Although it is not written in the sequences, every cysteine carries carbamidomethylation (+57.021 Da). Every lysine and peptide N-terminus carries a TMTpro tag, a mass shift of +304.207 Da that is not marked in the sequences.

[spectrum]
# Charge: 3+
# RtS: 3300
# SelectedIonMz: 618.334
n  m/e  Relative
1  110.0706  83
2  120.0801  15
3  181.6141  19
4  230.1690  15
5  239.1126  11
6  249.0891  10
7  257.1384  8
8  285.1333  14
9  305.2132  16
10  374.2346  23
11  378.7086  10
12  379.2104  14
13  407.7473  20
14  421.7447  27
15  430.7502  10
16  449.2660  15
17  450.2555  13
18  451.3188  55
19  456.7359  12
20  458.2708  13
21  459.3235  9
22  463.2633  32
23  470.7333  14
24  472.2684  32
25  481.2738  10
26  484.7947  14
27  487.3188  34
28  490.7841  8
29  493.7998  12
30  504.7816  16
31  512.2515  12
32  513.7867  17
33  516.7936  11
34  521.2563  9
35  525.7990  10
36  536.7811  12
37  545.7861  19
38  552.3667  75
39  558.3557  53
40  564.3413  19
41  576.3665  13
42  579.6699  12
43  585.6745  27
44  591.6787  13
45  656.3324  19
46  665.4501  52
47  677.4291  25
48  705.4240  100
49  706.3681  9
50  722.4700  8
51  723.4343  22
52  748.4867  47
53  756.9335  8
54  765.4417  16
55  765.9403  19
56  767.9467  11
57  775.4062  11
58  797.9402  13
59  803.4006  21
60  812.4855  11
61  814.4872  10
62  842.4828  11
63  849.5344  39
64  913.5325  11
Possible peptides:
1. S(ph)LAFHTM(ox)LTK - 99%
Modifications: phosphorylation on S1 and oxidation on M7 | Bond coverage: 7 of 9 | Species: Homo sapiens
Ions assigned: imm. H = 110.07 | imm. F = 120.08 | internal HT = 239.11 | internal TM(ox) = 249.09 | internal FH-CO = 257.14 | internal FH = 285.13 | tag ion = 305.21 | b5-H3PO4++ = 421.74 | y1 = 451.32 | b5++ = 470.73 | b6-H3PO4++ = 472.27 | b2-H3PO4 = 487.32 | y6-CH4SO++ = 493.80 | b6-H2O++ = 512.25 | y6-H2O++ = 516.79 | b6++ = 521.26 | y6++ = 525.80 | b7-H3PO4++ = 545.79 | y2 = 552.37 | b3-H3PO4 = 558.36 | p-H3PO4+++ = 585.67 | b3 = 656.33 | y3 = 665.45 | b4-H3PO4 = 705.42 | y4-CH4SO = 748.49 | a4 = 775.41 | b4 = 803.40 | y4 = 812.49 | b5-H3PO4 = 842.48 | y5-CH4SO = 849.53 | y5 = 913.53

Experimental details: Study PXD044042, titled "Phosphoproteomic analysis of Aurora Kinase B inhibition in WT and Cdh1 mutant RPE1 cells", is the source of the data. Sample from Homo sapiens. Urea lysis, reduction/alkylation, LysC/trypsin digestion, TMT16 labelling, pooling, Fe-NTA phosphopeptide enrichment, StageTip desalting; hrMS2 on Orbitrap Eclipse (flow-through fractionated by basic reverse phase for RTS-SPS-MS3). Sample details: strain: RPE1; material: cells; tmt mix: wild type and Cdh1 mutant, barasertib and untreated. Digest: trypsin. Instrument: Orbitrap Eclipse, HCD.